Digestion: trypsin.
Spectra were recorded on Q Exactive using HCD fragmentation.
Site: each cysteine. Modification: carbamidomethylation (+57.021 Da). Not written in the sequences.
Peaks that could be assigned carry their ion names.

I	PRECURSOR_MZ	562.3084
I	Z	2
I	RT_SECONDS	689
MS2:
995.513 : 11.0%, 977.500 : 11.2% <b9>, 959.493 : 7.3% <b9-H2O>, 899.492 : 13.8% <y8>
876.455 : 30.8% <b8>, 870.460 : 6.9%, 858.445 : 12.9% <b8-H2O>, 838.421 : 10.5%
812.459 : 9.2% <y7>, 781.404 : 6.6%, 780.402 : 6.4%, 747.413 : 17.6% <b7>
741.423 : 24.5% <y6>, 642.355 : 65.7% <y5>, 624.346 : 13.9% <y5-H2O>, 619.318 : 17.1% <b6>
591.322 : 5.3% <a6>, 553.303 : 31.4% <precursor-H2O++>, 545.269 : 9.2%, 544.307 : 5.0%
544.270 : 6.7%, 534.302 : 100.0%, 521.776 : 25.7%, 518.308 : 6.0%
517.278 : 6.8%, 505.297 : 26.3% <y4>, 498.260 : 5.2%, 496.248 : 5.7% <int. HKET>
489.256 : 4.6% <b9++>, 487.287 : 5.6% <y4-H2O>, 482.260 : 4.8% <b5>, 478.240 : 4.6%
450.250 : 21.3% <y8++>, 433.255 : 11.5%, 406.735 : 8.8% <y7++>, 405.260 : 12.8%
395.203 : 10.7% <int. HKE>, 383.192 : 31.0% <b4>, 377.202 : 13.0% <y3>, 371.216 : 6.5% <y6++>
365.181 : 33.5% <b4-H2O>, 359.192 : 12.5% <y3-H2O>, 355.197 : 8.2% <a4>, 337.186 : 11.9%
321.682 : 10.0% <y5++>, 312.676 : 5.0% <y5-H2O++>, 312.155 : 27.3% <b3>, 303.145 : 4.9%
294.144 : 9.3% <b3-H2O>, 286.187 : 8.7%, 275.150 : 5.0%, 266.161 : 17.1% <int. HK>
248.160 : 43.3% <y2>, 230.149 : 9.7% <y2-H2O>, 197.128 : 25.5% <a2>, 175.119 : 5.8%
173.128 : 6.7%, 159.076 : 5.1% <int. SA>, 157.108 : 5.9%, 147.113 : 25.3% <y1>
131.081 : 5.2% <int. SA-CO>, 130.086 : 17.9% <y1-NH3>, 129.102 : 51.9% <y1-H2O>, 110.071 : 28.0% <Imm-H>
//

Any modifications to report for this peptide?
Yes, this peptide carries cyclisation to pyroglutamate on the N-terminus.

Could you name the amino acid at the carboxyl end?
K, that is, lysine.

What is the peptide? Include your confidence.
(pyro)-QISAVHKETK [99%]

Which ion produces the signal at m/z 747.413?
m/z 747.413 corresponds to b7, i.e. the first 7 residues (QISAVHK), charge 1+.

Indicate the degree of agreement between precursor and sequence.
theoretical_mz=562.3089; error=-1.0 ppm.